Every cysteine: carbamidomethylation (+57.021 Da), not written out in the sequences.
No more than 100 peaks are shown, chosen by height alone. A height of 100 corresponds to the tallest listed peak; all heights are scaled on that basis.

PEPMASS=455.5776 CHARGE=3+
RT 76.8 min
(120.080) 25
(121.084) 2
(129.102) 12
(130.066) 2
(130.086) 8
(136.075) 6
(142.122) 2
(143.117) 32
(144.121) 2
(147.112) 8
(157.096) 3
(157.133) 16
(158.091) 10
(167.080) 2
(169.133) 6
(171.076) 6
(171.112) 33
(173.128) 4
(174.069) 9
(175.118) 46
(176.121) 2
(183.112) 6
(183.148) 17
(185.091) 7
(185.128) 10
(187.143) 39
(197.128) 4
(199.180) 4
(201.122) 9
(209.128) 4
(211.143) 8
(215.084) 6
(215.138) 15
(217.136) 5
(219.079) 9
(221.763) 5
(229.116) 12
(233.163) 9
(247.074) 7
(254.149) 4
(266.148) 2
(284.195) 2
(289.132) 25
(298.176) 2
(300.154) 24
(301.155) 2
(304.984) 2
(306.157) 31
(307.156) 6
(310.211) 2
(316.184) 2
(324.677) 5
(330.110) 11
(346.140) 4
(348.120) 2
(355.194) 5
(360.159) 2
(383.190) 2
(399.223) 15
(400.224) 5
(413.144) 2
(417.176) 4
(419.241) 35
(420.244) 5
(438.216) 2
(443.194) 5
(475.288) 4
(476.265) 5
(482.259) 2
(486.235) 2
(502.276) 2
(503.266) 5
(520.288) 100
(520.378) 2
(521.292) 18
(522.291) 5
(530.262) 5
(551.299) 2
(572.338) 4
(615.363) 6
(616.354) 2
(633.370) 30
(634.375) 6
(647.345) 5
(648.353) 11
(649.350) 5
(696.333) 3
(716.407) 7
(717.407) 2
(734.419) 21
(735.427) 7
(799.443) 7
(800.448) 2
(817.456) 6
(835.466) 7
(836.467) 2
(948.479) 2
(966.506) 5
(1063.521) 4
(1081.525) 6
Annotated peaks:
y1: 175.118
y2: 306.157
y3: 419.241
y4: 520.288
y5: 633.370
y6: 734.419
y7: 835.466
y8: 966.506
y9: 1081.525
b2: 171.112
b3: 284.195
b4: 399.223
b5: 530.262
y1-NH3: 158.091
y2-NH3: 289.132
y4-H2O: 502.276
y4-NH3: 503.266
y5-H2O: 615.363
y6-H2O: 716.407
y7-H2O: 817.456
y9-H2O: 1063.521
a2: 143.117
int AL-CO: 157.133
int AL: 185.128
int TL-CO: 187.143
int TL-H2O: 197.128
int LD-CO: 201.122
int TL: 215.138
int DM-CO: 219.079
int LD: 229.116
int DM: 247.074
int TTL-H2O: 298.176
int ALD: 300.154
int TTL: 316.184
int DMT-H2O: 330.110
int DMT: 348.120
int LDM: 360.159
a2 M+1: 144.121
y1 M+1: 176.121
int ALD M+1: 301.155
b4 M+1: 400.224
y3 M+1: 420.244
y4 M+1: 521.292
y4 M+2: 522.291
y5 M+1: 634.375
y6-H2O M+1: 717.407
y6 M+1: 735.427
y7 M+1: 836.467
Assignment: VALDMTTLTIMR
Certainty: near certain
Theoretical neutral mass: 1363.7203 Da
Precursor error: -6.9 ppm
Intensity explained: 71%
Cleavages seen: 10 of 11
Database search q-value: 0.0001
From protein: 26S proteasome regulatory subunit 10B (Psmc6, P62334)
Protein's organism: Mus musculus

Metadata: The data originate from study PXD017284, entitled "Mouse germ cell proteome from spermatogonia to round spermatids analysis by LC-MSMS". Organism: Mus musculus. Experimental condition: material: male germ cells; fraction: fraction 5. Protein cleavage by trypsin. Instrument = Q Exactive HF; fragmentation = HCD.